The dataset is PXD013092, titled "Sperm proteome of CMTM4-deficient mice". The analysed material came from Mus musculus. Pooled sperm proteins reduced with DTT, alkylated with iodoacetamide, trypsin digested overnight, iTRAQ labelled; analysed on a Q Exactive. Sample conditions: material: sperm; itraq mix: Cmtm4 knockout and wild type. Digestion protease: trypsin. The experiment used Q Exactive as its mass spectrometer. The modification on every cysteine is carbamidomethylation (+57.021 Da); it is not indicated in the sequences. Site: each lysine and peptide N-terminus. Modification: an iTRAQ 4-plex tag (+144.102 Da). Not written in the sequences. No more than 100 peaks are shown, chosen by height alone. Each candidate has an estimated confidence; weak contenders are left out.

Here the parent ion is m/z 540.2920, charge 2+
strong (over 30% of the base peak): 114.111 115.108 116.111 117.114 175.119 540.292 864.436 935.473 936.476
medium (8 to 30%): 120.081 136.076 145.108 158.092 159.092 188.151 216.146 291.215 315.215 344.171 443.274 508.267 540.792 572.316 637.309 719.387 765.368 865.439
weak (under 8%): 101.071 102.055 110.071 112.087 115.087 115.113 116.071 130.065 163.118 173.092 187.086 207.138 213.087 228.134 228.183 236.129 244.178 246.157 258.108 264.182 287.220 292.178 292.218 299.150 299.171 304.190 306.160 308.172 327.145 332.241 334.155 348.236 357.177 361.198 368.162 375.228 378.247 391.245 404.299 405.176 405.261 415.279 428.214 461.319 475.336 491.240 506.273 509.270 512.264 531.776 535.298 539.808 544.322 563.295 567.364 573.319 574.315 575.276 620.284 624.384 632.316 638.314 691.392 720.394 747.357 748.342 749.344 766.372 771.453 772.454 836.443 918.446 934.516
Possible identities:
  AVQEFWR | 0.99
Modifications: only the fixed ones
Molecular formula: C48[13C]3H74N13[15N]O12
Calculated mass: 1078.5682 Da
Share of listed intensity explained: 70%
Bonds covered: 6 of 6
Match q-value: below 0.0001
Source protein: Phospholipid-transporting ATPase IK (Atp8b3, Q6UQ17)
Order taken from the database: none
Fragment assignments: p^2 = 540.292, reporter ion = 116.111, reporter ion = 117.114, reporter ion = 115.108, reporter ion = 114.111, y6 = 864.436, y1 = 175.119, b4 = 572.316, y5 = 765.368, immonium W = 159.092, intact tag = 145.108, b1 = 216.146, p^2 M+1 = 540.792, y3 = 508.267, b3 = 443.274, y2-NH3 = 344.171, y6 M+1 = 865.439, a1 = 188.151, y4 = 637.309, b2 = 315.215, immonium F = 120.081, b5 = 719.387, y1-NH3 = 158.092, y5-NH3 = 748.342, y3-NH3 = 491.240, int(QE) = 258.108, y5 M+1 = 766.372, y2 = 361.198, a2 = 287.220, int(QEF) = 405.176, a4 = 544.322, int(VQE) = 357.177, a5 = 691.392, int(FW) = 334.155, b4 M+1 = 573.319, a3 = 415.279, int(VQ) = 228.134, y5-H2O = 747.357, y3 M+1 = 509.270, int(FW-CO) = 306.160, y4 M+1 = 638.314, immonium R-NH3 = 112.087, p-NH3^2 = 531.776, immonium E = 102.055, immonium Q = 101.071, y5-NH3 M+1 = 749.344, b5 M+1 = 720.394, reporter ion = 115.113, y4-NH3 = 620.284